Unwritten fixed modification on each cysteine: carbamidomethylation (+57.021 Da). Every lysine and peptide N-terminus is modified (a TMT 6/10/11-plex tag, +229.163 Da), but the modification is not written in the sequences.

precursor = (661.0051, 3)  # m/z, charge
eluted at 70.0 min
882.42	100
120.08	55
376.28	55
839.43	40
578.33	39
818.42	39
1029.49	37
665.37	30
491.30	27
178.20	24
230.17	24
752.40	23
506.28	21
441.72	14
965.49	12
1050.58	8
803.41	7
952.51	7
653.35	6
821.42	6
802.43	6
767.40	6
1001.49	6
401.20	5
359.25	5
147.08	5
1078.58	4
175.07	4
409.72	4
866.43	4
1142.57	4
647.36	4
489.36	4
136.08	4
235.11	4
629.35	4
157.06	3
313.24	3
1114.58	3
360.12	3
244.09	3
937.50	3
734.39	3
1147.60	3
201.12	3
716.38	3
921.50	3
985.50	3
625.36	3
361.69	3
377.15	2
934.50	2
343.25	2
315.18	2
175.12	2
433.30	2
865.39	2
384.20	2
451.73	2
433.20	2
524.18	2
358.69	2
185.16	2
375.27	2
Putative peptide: LM[Dioxidation]FNDFLSSSSDK [fairly high, 90%]
Modifications: dioxidation on M2
Calculated monoisotopic mass: 1979.9916 Da
Bond coverage: 12 of 12
Protein: Hydroxymethylglutaryl-CoA synthase, mitochondrial (Hmgcs2, P54869)
Taxon: Mus musculus
Order not shown by the fragments: none
Labelled peaks: y1 = 376.28, y2 = 491.30, y3 = 578.33, y4 = 665.37, y5 = 752.40, y6 = 839.43, y7 = 952.51, b1 = 343.25, b2 = 506.28, b3 = 653.35, b4 = 767.40, b5 = 882.42, b6 = 1029.49, b7 = 1142.57, y1-17 = 359.25, y4-18 = 647.36, y5-18 = 734.39, y6-18 = 821.42, y7-18 = 934.50, b5-17 = 865.39, a3 = 625.36, a6 = 1001.49, a7 = 1114.58, int SS-28 = 147.08, int SS-18 = 157.06, int SS = 175.07, int LS = 201.12, int FND = 377.15, F immonium = 120.08, cleaved tag = 230.17

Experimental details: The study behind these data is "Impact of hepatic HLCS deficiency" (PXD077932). This sample is of Mus musculus origin. Experimental condition: run type: fraction series; material: liver; genotype: Hlcs floxed; time: 24 h fasted; tmt mix: eGFP-injected control and iCre-injected Hlcs liver knockout; fraction: 3. The peptides come from proteins digested with trypsin. Peptides were fragmented with HCD and the spectra were recorded on Orbitrap Fusion Lumos.